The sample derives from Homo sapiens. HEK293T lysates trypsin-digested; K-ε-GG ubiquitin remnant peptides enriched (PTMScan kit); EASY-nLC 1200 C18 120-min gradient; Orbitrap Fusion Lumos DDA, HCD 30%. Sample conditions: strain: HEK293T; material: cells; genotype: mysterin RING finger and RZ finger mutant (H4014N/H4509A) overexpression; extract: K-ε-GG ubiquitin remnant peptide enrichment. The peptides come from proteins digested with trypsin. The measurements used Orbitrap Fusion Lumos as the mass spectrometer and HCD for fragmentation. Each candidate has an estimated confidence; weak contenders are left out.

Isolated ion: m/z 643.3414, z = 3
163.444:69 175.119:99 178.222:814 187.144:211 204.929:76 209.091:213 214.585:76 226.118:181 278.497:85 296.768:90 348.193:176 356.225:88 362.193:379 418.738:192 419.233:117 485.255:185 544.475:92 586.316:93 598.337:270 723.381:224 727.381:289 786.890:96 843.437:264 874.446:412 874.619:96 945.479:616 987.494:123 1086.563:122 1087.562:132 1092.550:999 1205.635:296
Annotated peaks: [(175.119, "y1"), (485.255, "y3"), (598.337, "y4"), (727.381, "y5"), (874.446, "y6"), (945.479, "y7"), (1092.550, "y8"), (1205.635, "y9"), (786.890, "y12++"), (843.437, "y13++"), (356.225, "b3"), (586.316, "b5"), (723.381, "b6"), (362.193, "b6++"), (418.738, "b7++"), (226.118, "b2-NH3")]
Proposed sequence: NKIETHLFAFEIYFR - very high
Mods: none | Molecular formula: C93H134N22O23 | Precursor mass error: +1.6 ppm | Intensity explained: 65% | Bonds covered: 11 of 14 | Protein match: N-alpha-acetyltransferase 15, NatA auxiliary subunit (NAA15, Q9BXJ9)